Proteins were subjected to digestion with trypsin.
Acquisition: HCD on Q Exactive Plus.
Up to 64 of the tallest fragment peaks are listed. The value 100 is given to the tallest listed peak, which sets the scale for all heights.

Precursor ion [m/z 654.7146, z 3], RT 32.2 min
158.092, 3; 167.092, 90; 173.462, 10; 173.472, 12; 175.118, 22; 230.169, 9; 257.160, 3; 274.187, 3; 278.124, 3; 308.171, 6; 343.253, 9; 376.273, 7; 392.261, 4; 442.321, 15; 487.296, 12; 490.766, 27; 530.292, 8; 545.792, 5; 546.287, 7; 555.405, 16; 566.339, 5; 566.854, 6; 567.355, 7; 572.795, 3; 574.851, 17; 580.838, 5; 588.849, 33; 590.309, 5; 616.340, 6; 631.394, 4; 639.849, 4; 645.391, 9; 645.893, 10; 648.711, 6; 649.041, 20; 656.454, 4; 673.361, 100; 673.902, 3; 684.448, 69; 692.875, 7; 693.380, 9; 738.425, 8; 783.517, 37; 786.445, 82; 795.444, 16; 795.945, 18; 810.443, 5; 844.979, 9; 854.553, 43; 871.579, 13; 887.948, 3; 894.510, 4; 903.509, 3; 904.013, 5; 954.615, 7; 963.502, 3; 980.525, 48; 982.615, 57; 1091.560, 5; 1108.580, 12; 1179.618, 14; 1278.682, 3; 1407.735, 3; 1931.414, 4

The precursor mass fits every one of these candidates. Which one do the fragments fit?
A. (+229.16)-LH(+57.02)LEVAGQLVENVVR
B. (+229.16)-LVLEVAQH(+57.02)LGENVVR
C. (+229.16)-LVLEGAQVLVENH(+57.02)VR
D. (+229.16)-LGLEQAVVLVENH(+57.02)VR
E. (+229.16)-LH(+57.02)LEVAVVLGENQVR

B; (+229.16)-LVLEVAQH(+57.02)LGENVVR. Matched b and y ion counts: 11 for A, 29 for B, 12 for C, 6 for D and 6 for E.

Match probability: 0.90
Peak labels: 158.092 y1-NH3, 175.118 y1, 230.169 cleaved tag, 257.160 y2-NH3, 274.187 y2, 308.171 internal-H(+57.02)L, 343.253 b1, 442.321 b2, 487.296 y4, 490.766 y8^2, 545.792 y9-H2O^2, 546.287 y9-NH3^2, 555.405 b3, 588.849 b8^2, 590.309 y10^2, 616.340 y5, 639.849 y11^2, 645.391 b9^2, 645.893 b9^2+i, 648.711 precursor-H2O^3, 649.041 precursor-NH3^3, 656.454 a4, 673.361 y6, 673.902 b10^2, 684.448 b4, 738.425 b11^2, 783.517 b5, 786.445 y7, 795.444 b12^2, 795.945 b12^2+i, 810.443 y14^2, 844.979 b13^2, 854.553 b6, 894.510 b14^2, 954.615 a7, 963.502 y8-NH3, 980.525 y8, 982.615 b7, 1091.560 y9-NH3, 1108.580 y9, 1179.618 y10, 1278.682 y11, 1407.735 y12